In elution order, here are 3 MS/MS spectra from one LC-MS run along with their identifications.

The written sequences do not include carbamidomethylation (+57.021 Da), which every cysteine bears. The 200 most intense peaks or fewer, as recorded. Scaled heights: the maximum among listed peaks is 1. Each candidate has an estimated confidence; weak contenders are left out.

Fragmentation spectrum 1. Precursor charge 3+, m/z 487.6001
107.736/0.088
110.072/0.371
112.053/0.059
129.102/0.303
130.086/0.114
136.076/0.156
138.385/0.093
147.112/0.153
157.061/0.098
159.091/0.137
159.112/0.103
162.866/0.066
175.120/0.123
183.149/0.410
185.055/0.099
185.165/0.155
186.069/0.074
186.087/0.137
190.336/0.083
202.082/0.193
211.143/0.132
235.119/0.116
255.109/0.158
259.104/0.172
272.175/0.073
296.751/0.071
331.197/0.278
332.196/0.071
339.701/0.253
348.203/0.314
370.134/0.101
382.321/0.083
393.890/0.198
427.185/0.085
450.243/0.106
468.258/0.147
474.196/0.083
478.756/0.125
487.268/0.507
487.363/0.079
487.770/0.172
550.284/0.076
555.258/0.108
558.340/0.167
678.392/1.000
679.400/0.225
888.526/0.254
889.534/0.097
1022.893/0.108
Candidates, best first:
1. SNGQSVPIPLHPSK, 99%
Precursor mass error: +0.1 ppm
Assignments: y6 (678.39) | PI-CO internal (183.15) | H immonium (110.07) | PLH internal (348.20) | y1-H2O (129.10) | y3 (331.20) | y8 (888.53) | y6 2+ (339.70) | y6 isotope (679.40) | b2 (202.08) | b3 (259.10) | PIPLH internal (558.34) | y1 (147.11) | y4 (468.26) | GQ internal (186.09) | PI internal (211.14) | HP internal (235.12) | y1-NH3 (130.09) | b6-H2O (555.26) | y4-H2O (450.24) | b4-NH3 (370.13) | b2-NH3 (185.06) | y8 isotope (889.53) | b5 (474.20)

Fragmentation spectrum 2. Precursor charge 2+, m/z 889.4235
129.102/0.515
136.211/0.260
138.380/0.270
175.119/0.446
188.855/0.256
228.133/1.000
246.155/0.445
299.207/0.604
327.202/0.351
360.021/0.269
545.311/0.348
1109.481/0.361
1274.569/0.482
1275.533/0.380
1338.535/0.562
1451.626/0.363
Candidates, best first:
1. VAGVIDNSM(+15.99)TNDEAVAR, 90%
Precursor mass error: +0.7 ppm
Assignments: b3 (228.13) | a4 (299.21) | y12 (1338.54) | y1 (175.12) | y2 (246.16) | y13 (1451.63) | y10 (1109.48) | b4 (327.20) | y5 (545.31)

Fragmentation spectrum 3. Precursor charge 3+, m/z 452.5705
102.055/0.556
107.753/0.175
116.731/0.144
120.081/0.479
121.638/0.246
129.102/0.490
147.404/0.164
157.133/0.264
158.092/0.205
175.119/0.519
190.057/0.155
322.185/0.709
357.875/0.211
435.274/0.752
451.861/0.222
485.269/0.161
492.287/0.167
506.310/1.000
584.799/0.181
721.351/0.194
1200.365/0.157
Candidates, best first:
1. KSYINDEALFR, 99%
Precursor mass error: +1.1 ppm
Assignments: y4 (506.31) | y3 (435.27) | y2 (322.19) | E immonium (102.06) | y1 (175.12) | F immonium (120.08) | y1-NH3 (158.09) | b6 (721.35) | b4 (492.29)

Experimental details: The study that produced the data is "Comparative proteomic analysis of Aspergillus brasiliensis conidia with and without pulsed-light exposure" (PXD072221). Species of origin: Aspergillus brasiliensis CBS 101740. The sample: strain: CBS 101740; material: conidia; treatment: pulsed light; dose: 1.24 J/cm2. The digesting enzyme was trypsin. Tandem mass spectra were obtained on Q Exactive HF.